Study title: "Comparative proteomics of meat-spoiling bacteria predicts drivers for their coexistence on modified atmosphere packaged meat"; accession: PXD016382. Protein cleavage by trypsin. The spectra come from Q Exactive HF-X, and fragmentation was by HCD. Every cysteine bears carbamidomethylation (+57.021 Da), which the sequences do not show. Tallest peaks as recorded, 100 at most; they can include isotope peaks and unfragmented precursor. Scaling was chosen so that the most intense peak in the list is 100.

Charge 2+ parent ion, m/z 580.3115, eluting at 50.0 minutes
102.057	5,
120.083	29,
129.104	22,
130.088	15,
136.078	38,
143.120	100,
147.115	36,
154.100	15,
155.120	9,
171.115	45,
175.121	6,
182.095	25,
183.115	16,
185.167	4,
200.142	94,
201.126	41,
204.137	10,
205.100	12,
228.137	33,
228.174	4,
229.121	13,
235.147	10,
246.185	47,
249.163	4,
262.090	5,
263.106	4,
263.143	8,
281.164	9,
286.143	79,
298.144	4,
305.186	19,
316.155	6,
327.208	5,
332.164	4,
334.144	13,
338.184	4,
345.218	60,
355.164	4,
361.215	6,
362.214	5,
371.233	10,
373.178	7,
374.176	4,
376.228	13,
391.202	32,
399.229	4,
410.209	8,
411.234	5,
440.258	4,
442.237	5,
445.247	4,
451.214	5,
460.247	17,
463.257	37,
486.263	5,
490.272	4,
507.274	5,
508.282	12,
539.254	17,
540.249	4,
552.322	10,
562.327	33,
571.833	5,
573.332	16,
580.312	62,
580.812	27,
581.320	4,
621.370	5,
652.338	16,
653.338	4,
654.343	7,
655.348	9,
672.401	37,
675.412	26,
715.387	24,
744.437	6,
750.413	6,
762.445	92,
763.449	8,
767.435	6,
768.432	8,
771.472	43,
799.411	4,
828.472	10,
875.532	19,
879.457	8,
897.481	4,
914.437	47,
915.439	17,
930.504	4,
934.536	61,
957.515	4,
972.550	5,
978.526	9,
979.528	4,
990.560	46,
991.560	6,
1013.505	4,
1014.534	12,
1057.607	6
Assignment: not identified
Observed mass: 1158.608 Da